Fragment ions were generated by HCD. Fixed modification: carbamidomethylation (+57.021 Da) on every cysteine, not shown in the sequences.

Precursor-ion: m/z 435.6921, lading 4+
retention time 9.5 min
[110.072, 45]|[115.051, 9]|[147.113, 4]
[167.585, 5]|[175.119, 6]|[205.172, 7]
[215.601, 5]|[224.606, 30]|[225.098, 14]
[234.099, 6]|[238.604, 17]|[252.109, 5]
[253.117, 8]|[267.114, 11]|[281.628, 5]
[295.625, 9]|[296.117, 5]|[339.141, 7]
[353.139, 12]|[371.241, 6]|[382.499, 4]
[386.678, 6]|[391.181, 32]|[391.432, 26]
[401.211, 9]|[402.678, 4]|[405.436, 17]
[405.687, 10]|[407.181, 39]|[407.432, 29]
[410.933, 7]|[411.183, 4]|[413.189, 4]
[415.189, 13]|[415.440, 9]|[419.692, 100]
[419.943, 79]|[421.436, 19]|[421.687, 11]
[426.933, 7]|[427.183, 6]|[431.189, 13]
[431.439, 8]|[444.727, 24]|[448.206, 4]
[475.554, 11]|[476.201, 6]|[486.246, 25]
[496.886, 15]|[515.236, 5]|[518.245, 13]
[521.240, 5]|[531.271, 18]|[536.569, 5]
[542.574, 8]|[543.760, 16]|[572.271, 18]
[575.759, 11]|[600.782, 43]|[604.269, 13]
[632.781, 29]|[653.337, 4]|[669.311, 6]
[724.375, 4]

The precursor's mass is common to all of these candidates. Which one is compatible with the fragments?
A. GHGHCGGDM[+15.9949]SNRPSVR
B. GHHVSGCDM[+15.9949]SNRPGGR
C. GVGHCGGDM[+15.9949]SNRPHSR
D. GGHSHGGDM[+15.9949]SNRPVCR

GGHSHGGDM[+15.9949]SNRPVCR, option D. The b and y ions that match come to 3 for A, 2 for B, 1 for C and 18 for D.

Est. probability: 99%
Identified fragments: y(1) 175.119 | y(4) 531.271 | y(6)++ 401.211 | y(7)++ 444.727 | y(8)++ 518.245 | y(9)++ 575.759 | y(10)++ 604.269 | y(11)++ 632.781 | y(13)+++ 496.886 | y(14)+++ 542.574 | y(14)++++ 407.181 | y(15)++++ 421.436 | b(2) 115.051 | b(3) 252.109 | b(4) 339.141 | b(5) 476.201 | b(5)++ 238.604 | b(6)++ 267.114 | b(7)++ 295.625 | b(8)++ 353.139 | y(8)-CH4SO++ 486.246 | y(9)-CH4SO++ 543.760 | y(10)-CH4SO++ 572.271 | y(11)-CH4SO++ 600.782 | b(3)-H2O 234.099 | a(5) 448.206 | p-CH4SO++++ 419.692 | p-H2O++++ 431.189 | p-NH3++++ 431.439 | imm(H) 110.072 | y(14)++++ isotope 407.432 | p-CH4SO++++ isotope 419.943 | y(15)++++ isotope 421.687